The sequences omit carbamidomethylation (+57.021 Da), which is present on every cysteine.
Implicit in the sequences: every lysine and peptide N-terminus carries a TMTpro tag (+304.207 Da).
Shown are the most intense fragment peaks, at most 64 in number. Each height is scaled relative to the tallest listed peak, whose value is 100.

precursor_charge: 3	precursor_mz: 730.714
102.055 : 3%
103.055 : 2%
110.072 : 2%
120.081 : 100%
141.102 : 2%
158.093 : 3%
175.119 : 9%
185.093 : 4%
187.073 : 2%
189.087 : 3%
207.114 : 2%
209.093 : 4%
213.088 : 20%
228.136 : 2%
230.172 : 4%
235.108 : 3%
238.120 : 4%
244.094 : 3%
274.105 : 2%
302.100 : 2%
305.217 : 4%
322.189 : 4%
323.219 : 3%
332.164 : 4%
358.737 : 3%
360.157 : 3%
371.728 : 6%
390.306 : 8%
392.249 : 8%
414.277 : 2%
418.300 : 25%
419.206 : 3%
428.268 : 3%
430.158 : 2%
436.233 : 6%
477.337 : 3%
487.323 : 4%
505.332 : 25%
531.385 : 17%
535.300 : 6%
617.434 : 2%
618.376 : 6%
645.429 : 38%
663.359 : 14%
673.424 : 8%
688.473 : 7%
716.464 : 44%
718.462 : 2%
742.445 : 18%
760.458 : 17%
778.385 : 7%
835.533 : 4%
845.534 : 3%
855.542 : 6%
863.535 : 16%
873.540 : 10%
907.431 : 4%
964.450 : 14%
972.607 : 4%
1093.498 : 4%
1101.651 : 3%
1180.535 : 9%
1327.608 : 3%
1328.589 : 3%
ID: IINAFFSEGEDQVNFR
Certainty: almost certain
PTMs: only the fixed ones
Chemical formula: C93[13C]7H149N23[15N]2O30
Calculated mass: 2189.1078 Da
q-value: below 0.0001
Protein match: Calcineurin B homologous protein 1 (Chp1, P61022)
Taxon: Mus musculus
Neutral mass: 2189.120 Da
Residues whose order the peaks leave open: none
Assignments: immonium E at 102.055; immonium F at 120.081; y_1-NH3 at 158.093; y_1 at 175.119; EG internal at 187.073; FS-CO internal at 207.114; IN internal at 228.136; FS internal at 235.108; DQ internal at 244.094; SEG internal at 274.105; GED internal at 302.100; tag ion at 305.217; y_2 at 322.189; a_1 at 390.306; b_1 at 418.300; y_3-NH3 at 419.206; GEDQ internal at 430.158; y_3 at 436.233; b_2 at 531.385; y_4 at 535.300; a_3 at 617.434; b_3 at 645.429; y_5 at 663.359; a_4 at 688.473; b_4 at 716.464; y_6 at 778.385; b_5-H2O at 845.534; b_5 at 863.535; y_7 at 907.431; y_8 at 964.450; y_9 at 1093.498; y_10 at 1180.535; y_11 at 1327.608

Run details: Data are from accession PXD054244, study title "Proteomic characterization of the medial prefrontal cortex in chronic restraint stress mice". Sample source (organism): Mus musculus. Experimental condition: material: medial prefrontal cortex. Peptides were generated by digestion with trypsin. Spectra were acquired on Orbitrap Fusion Lumos.